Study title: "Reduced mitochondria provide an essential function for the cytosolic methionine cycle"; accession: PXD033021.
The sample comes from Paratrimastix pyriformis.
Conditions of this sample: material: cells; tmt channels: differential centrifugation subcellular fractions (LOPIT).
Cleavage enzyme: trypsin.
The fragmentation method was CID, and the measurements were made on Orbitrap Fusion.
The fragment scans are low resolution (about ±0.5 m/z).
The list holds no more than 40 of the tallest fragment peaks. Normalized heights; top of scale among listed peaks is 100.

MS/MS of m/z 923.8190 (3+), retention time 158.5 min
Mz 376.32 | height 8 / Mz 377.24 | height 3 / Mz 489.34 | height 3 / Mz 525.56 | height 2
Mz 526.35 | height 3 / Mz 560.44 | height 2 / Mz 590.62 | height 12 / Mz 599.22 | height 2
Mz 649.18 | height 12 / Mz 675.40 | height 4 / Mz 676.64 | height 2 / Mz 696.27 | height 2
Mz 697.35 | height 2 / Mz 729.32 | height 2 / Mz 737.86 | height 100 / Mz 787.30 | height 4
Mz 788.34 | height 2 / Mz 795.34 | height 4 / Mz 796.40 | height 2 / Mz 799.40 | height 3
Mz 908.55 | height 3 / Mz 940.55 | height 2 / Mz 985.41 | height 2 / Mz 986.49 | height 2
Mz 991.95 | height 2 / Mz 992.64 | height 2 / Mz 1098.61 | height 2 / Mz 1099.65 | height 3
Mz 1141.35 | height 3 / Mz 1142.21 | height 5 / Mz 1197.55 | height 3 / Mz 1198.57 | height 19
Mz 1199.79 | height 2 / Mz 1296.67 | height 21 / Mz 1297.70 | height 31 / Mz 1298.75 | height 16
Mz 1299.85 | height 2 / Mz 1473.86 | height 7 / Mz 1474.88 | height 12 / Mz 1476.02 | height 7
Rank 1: [TMT6plex]-FDGFVDGTEVPPAEQYIDALK[TMT6plex]
Estimated confidence: 99%
Elemental formula: C122[13C]8H195N25[15N]2O39 | Calculated monoisotopic mass: 2768.4315 Da | Bond coverage: 10 of 20 | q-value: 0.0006 | Protein: WASH complex subunit 4 (PAPYR_618, A0ABQ8UUT7) | Organism: Paratrimastix pyriformis | Neutral mass: 2768.435 Da | Stretches of unproven order: D2-F4, D6-V10, P12-Y16
Ions assigned:
Mz 376.32 | height 8 | label y1 / Mz 377.24 | height 3 | label b1 / Mz 489.34 | height 3 | label y2 / Mz 525.56 | height 2 | label unknown
Mz 526.35 | height 3 | label unknown / Mz 560.44 | height 2 | label y3 / Mz 590.62 | height 12 | label unknown / Mz 599.22 | height 2 | label unknown
Mz 649.18 | height 12 | label b10^2 / Mz 675.40 | height 4 | label y4 / Mz 676.64 | height 2 | label unknown / Mz 696.27 | height 2 | label b4
Mz 697.35 | height 2 | label b11^2 / Mz 729.32 | height 2 | label unknown / Mz 737.86 | height 100 | label y11^2 / Mz 787.30 | height 4 | label unknown
Mz 788.34 | height 2 | label unknown / Mz 795.34 | height 4 | label b5 / Mz 796.40 | height 2 | label b5 13C / Mz 799.40 | height 3 | label unknown
Mz 908.55 | height 3 | label unknown / Mz 940.55 | height 2 | label unknown / Mz 985.41 | height 2 | label unknown / Mz 986.49 | height 2 | label unknown
Mz 991.95 | height 2 | label b16^2 / Mz 992.64 | height 2 | label unknown / Mz 1098.61 | height 2 | label unknown / Mz 1099.65 | height 3 | label unknown
Mz 1141.35 | height 3 | label unknown / Mz 1142.21 | height 5 | label unknown / Mz 1197.55 | height 3 | label unknown / Mz 1198.57 | height 19 | label unknown
Mz 1199.79 | height 2 | label unknown / Mz 1296.67 | height 21 | label b10 / Mz 1297.70 | height 31 | label unknown / Mz 1298.75 | height 16 | label unknown
Mz 1299.85 | height 2 | label unknown / Mz 1473.86 | height 7 | label y11 / Mz 1474.88 | height 12 | label unknown / Mz 1476.02 | height 7 | label unknown